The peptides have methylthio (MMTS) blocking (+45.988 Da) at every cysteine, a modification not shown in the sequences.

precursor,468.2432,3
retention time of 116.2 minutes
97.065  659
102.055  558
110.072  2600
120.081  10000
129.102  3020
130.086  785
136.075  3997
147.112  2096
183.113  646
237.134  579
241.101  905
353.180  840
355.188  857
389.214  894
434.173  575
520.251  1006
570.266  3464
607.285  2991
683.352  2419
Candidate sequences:
  HVGFELLSMGNAK (99%)
Mods: none
Error: +0.2 ppm
Share of listed intensity explained: 78%
Backbone bonds with an ion: 7 of 12
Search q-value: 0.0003
Precursor neutral mass: 1401.708 Da
Order not fixed by the main ion series: H1-V2, G3-E5, G10-A12
Fragment assignments: {"imm. E": 102.055, "imm. H": 110.072, "imm. F": 120.081, "y1-H2O": 129.102, "y1-NH3": 130.086, "y1": 147.112, "b2": 237.134, "y4": 389.214, "y5": 520.251, "b5": 570.266, "y6": 607.285, "b6": 683.352}

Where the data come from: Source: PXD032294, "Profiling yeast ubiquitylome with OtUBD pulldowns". The biological source of the sample is Saccharomyces cerevisiae. Digestion was done with trypsin. These spectra were measured on Q Exactive.